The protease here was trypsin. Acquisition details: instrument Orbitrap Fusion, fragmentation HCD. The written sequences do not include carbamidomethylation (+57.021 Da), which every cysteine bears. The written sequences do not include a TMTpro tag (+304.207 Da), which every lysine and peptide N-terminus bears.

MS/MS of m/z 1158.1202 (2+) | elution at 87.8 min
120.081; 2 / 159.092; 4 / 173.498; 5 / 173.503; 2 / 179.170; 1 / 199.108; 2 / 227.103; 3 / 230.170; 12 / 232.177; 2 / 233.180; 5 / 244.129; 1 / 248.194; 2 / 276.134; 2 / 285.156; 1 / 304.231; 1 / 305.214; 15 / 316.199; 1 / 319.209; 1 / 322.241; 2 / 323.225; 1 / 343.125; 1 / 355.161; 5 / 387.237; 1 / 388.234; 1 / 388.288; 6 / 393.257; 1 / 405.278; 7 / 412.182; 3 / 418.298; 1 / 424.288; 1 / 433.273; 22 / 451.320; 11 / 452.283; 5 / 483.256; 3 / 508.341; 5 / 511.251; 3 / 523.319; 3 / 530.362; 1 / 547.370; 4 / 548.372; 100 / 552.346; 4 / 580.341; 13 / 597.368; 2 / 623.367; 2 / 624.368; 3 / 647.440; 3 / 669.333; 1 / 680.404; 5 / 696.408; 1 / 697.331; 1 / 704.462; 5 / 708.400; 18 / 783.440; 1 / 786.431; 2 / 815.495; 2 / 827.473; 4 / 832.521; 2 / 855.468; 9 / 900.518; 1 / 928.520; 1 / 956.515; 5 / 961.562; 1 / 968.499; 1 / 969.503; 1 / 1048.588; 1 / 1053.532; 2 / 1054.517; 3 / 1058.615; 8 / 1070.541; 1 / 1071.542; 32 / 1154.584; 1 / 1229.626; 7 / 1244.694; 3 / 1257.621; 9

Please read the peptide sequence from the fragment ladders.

The neutral mass of the precursor (m/z 1158.1202, 2+) is 2314.226 Da.

y series, read from the C-terminus, starting from water plus a proton (19.018):
y1 451.320: +432.302 = K(+304.21)
y2 548.372: +97.052 = P
y3 647.440: +99.068 = V
y4 704.462: +57.022 = G
y5 832.521: +128.059 = Q
y6 961.562: +129.041 = E
y7 1058.615: +97.053 = P
y8 1244.694: +186.079 = W
From the final y ion to the full peptide (MH+): 1070.54 = a gap of unknown composition

The b-ion series, read from the N-terminus, with a start of 1.007 (one proton):
b1 433.273: +432.266 = Q with the terminal +304.21
b2 580.341: +147.068 = F
b3 708.400: +128.059 = Q
b4 855.468: +147.068 = F
b5 956.515: +101.047 = T
b6 1071.542: +115.027 = D
b7 1257.621: +186.079 = W

The peptide in the match is QFQFTDWPEQGVPK, at 2314.224 Da by calculation.

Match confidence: 99%
Peaks accounted for:
451.320: y1
548.372: y2
647.440: y3
704.462: y4
832.521: y5
961.562: y6
1058.615: y7
1244.694: y8
433.273: b1
580.341: b2
708.400: b3
855.468: b4
956.515: b5
1071.542: b6
1257.621: b7
530.362: y2-18
815.495: y5-17
1053.532: b6-18
1054.517: b6-17
405.278: a1
552.346: a2
680.404: a3
827.473: a4
928.520: a5
1229.626: a7
199.108: internal PE-28
227.103: internal PE
276.134: internal FQ
285.156: internal QGV
355.161: internal PEQ
412.182: internal PEQG
511.251: internal PEQGV
120.081: imm(F)
159.092: imm(W)
305.214: intact tag
Probable second peptide in the scan: FATASADGQIFIYDGK, 2+, precursor 1156.62. Ions: y2 508.341, b2 523.319, y3 623.367, b3 624.368, y4 786.431, b7 968.499